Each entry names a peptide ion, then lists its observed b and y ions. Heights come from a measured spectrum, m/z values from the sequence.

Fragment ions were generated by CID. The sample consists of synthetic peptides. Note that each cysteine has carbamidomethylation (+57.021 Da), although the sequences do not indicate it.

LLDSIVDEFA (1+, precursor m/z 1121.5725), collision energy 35
"542.318","4" (b(5))
"580.261","2" (y(5))
"641.387","7" (b(6))
"756.414","9" (b(7))
"885.456","35" (b(8))
"895.404","2" (y(8))
"1032.525","100" (b(9))

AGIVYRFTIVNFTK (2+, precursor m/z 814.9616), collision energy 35
"242.150","2" (b(3))
"248.160","8" (y(2))
"341.218","3" (b(4))
"395.229","18" (y(3))
"411.740","2" (y(7)^2)
"454.753","4" (b(8)^2)
"485.274","2" (y(8)^2)
"504.282","2" (b(5))
"509.272","32" (y(4))
"511.295","4" (b(9)^2)
"560.829","7" (b(10)^2)
"563.324","2" (y(9)^2)
"608.340","37" (y(5))
"617.851","6" (b(11)^2)
"644.856","6" (y(10)^2)
"660.383","19" (b(6))
"691.385","18" (b(12)^2)
"694.390","12" (y(11)^2)
"721.424","18" (y(6))
"741.909","9" (b(13)^2)
"750.932","12" (y(12)^2)
"779.443","14" (y(13)^2)
"807.451","7" (b(7))
"822.472","5" (y(7))
"908.499","27" (b(8))
"969.540","15" (y(8))
"1021.583","62" (b(9))
"1120.651","100" (b(10))
"1125.641","5" (y(9))
"1234.694","53" (b(11))
"1288.705","10" (y(10))
"1381.763","41" (b(12))
"1387.773","4" (y(11))
"1482.810","25" (b(13))
"1500.857","8" (y(12))

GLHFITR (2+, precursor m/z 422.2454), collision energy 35
"171.113","1" (b(2))
"175.119","2" (y(1))
"276.167","5" (y(2))
"284.666","2" (b(5)^2)
"308.172","23" (b(3))
"337.193","100" (y(5)^2)
"389.251","14" (y(3))
"393.735","5" (y(6)^2)
"455.240","6" (b(4))
"536.319","51" (y(4))
"568.324","3" (b(5))
"669.372","2" (b(6))
"673.378","10" (y(5))

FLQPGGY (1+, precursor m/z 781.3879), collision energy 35
"296.124","2" (y(3))
"389.218","6" (b(3))
"393.177","100" (y(4))
"486.271","1" (b(4))
"521.235","9" (y(5))
"543.293","2" (b(5))
"600.314","10" (b(6))

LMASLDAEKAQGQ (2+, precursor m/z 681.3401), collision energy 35
"204.098","5" (y(2))
"245.132","15" (b(2))
"316.169","14" (b(3))
"332.156","11" (y(3))
"403.194","23" (y(4))
"423.701","3" (y(8)^2)
"480.243","3" (y(9)^2)
"515.766","20" (b(10)^2)
"516.285","36" (b(5))
"523.759","2" (y(10)^2)
"531.289","45" (y(5))
"559.278","22" (y(11)^2)
"579.795","79" (b(11)^2)
"608.306","54" (b(12)^2)
"624.798","5" (y(12)^2)
"631.312","42" (b(6))
"660.331","35" (y(6))
"702.349","19" (b(7))
"731.368","37" (y(7))
"831.392","48" (b(8))
"846.395","96" (y(8))
"959.479","48" (y(9))
"1030.524","55" (b(10))
"1046.511","31" (y(10))
"1117.548","35" (y(11))
"1158.582","100" (b(11))
"1215.604","64" (b(12))

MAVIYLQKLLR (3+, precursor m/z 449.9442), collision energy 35
"175.119","7" (y(1))
"203.085","9" (b(2))
"302.153","4" (b(3))
"467.298","7" (y(7)^2)
"523.840","17" (y(8)^2)
"573.374","100" (y(9)^2)
"608.892","67" (y(10)^2)

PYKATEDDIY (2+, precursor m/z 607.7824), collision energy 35
"182.081","5" (y(1))
"261.123","3" (b(2))
"295.165","6" (y(2))
"389.218","4" (b(3))
"403.190","3" (b(7)^2)
"410.192","2" (y(3))
"460.703","36" (b(8)^2)
"477.724","1" (y(8)^2)
"517.245","100" (b(9)^2)
"525.219","2" (y(4))
"561.303","5" (b(5))
"690.346","5" (b(6))
"755.309","1" (y(6))
"805.373","9" (b(7))
"826.346","2" (y(7))
"920.400","20" (b(8))
"954.441","5" (y(8))
"1033.484","24" (b(9))
"1117.505","2" (y(9))

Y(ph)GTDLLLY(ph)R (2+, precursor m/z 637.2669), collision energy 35
"301.058","15" (b(2))
"322.662","3" (y(4)^2)
"379.204","2" (y(5)^2)
"402.106","17" (b(3))
"418.149","66" (y(2))
"487.241","18" (y(7)^2)
"515.752","31" (y(8)^2)
"517.133","16" (b(4))
"531.233","100" (y(3))
"630.217","27" (b(5))
"644.317","50" (y(4))
"743.301","42" (b(6))
"757.401","24" (y(5))
"856.385","22" (b(7))
"872.428","29" (y(6))
"973.475","16" (y(7))
"1030.497","28" (y(8))
"1099.415","44" (b(8))

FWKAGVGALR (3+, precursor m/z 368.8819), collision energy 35
"175.119","10" (y(1))
"180.124","2" (y(3)^2)
"208.634","10" (y(4)^2)
"258.169","4" (y(5)^2)
"288.203","20" (y(2))
"322.198","3" (y(7)^2)
"334.155","20" (b(2))
"345.192","20" (b(6)^2)
"359.240","16" (y(3))
"386.245","100" (y(8)^2)
"409.221","1" (b(8)^2)
"416.262","59" (y(4))
"465.763","1" (b(9)^2)
"479.285","75" (y(9)^2)
"515.330","2" (y(5))
"533.287","2" (b(4))
"572.352","3" (y(6))
"590.309","3" (b(5))
"643.389","9" (y(7))
"689.377","9" (b(6))